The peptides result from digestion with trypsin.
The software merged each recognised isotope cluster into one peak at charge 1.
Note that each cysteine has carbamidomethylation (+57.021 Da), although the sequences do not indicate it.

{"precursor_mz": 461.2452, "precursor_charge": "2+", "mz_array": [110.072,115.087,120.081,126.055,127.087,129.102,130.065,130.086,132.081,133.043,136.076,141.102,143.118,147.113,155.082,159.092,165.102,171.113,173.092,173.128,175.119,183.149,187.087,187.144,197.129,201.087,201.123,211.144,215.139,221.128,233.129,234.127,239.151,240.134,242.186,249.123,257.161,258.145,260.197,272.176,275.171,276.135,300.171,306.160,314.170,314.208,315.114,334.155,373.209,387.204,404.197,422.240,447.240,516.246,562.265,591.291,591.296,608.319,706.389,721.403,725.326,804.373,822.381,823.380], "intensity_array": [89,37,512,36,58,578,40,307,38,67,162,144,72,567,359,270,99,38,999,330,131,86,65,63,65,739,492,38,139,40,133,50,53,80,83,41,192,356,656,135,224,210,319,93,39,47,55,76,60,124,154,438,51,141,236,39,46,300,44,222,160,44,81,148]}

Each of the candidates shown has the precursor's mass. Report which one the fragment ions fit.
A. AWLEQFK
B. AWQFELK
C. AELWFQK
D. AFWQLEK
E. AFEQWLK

Option C, AELWFQK. b and y ions matched to peaks: 2 for A, 2 for B, 7 for C, 1 for D and 2 for E.

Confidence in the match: high
Fragment matches:
120.081 Imm-F
129.102 y1-H2O
130.086 y1-NH3
147.113 y1
159.092 Imm-W
173.092 a2
201.087 b2
257.161 y2-H2O
258.145 y2-NH3
272.176 int LW-CO
275.171 y2
276.135 int FQ
300.171 int LW
306.160 int WF-CO
314.170 b3
334.155 int WF
422.240 y3
447.240 int LWF
591.291 y4-NH3
608.319 y4
721.403 y5